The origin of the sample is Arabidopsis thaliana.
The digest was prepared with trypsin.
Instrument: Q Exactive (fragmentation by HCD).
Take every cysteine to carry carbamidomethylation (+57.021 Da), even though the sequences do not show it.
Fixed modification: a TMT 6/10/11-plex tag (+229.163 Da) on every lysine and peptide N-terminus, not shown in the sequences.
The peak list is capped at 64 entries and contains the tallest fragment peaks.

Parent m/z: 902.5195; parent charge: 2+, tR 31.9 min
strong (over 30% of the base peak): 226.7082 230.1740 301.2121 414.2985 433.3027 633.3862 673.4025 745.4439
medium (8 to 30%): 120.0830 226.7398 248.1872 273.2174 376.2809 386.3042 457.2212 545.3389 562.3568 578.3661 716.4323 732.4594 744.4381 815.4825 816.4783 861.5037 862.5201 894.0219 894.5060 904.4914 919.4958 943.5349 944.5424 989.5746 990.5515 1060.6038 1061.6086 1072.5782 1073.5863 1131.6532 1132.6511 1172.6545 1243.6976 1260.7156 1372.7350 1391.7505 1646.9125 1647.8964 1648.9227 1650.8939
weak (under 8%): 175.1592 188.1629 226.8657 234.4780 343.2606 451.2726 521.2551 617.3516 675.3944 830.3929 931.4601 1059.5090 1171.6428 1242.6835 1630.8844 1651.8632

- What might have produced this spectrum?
  AIMQAAQEVAEGK (0.99)

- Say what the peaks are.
  cleaved tag: 230.1740
a1+: 273.2174
b1+: 301.2121
y1+: 376.2809
a2+: 386.3042
b2+: 414.2985
y2+: 433.3027
b3+: 545.3389
y3+: 562.3568
y4+: 633.3862
b4+: 673.4025
y5+: 732.4594
b5+: 744.4381
b6+: 815.4825
b6+ isotope: 816.4783
y6+: 861.5037
y6+ isotope: 862.5201
prec-NH3++: 894.0219
b7+: 943.5349
y7+: 989.5746
y8+: 1060.6038
y8+ isotope: 1061.6086
b8+: 1072.5782
y9+: 1131.6532
b9+: 1171.6428
b10+: 1242.6835
y11-H2O+: 1372.7350